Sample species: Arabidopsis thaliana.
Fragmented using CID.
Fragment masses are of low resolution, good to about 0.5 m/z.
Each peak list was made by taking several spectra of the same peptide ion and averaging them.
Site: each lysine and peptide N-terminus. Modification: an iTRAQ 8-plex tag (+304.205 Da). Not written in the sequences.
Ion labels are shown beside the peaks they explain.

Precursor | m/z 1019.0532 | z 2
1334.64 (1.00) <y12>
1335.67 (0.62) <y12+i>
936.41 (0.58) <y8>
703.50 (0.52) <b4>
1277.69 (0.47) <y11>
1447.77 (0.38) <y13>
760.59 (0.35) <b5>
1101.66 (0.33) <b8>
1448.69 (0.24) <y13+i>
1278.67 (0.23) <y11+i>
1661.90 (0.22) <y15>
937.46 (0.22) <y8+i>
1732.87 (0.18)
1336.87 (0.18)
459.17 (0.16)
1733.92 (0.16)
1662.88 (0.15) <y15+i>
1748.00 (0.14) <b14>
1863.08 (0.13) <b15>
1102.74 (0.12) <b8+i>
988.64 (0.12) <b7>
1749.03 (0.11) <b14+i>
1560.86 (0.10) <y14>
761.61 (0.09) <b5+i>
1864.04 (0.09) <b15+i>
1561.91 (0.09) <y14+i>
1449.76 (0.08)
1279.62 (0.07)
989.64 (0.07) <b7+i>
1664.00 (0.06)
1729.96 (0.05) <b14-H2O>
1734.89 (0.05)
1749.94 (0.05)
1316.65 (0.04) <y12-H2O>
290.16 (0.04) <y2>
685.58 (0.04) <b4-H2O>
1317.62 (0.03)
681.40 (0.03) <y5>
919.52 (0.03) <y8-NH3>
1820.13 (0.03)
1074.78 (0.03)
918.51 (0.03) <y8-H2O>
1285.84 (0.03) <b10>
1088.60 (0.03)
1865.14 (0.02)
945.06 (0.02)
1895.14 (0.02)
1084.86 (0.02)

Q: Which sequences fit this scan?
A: ATLIGPMIPSAYLDDR
Confidence in the match: 99%
Next best: none

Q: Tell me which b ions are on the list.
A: b4, b5, b7, b8, b10, b14 and b15.